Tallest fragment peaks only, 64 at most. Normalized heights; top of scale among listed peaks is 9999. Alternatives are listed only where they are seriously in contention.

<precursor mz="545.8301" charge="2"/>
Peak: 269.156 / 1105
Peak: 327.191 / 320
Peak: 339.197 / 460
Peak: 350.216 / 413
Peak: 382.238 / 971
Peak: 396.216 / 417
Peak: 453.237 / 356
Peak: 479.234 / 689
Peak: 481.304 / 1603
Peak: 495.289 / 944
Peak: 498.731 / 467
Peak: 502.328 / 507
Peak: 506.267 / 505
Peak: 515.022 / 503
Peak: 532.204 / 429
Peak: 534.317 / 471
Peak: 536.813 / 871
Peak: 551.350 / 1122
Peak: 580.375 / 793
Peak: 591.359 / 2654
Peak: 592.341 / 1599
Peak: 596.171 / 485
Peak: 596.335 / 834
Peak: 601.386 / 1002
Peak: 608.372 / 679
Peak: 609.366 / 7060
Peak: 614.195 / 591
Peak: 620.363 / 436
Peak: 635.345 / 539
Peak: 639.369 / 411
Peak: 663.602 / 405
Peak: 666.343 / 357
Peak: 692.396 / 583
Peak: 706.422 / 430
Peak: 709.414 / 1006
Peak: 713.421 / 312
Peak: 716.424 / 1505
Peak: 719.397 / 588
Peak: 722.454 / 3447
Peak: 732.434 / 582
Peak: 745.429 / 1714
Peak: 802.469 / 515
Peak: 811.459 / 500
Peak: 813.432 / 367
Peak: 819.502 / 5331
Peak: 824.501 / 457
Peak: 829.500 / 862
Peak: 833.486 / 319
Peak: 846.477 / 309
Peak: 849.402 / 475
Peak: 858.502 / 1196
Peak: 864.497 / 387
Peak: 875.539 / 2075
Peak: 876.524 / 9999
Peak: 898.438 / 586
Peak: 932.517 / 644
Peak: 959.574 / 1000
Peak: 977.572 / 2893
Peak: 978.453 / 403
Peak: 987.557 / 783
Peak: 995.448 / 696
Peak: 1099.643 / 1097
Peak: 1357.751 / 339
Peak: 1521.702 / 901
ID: LTGPIQVIHL, confident
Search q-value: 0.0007
Fragment ions:
269.156 y2+
339.197 int(PIQ)
350.216 int(VIH)
382.238 y3+
396.216 int(GPIQ)
481.304 y4+
536.813 parent-H2O++
551.350 int(PIQVI)
592.341 b6-H2O+
609.366 y5+
692.396 b7-NH3+
709.414 b7+
722.454 y6+
802.469 y7-NH3+
819.502 y7+
876.524 y8+
959.574 b9+
977.572 y9+

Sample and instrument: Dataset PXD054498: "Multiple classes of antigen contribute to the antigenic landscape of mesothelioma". The material is from Homo sapiens. Conditions of this sample: material: pleural effusion cells; clinical group: epithelioid malignant pleural mesothelioma; extract: HLA class I peptides (W6/32 immunoprecipitation). Digestion: none; peptides measured without protease treatment. The instrument used was Bruker Daltonics timsTOF series.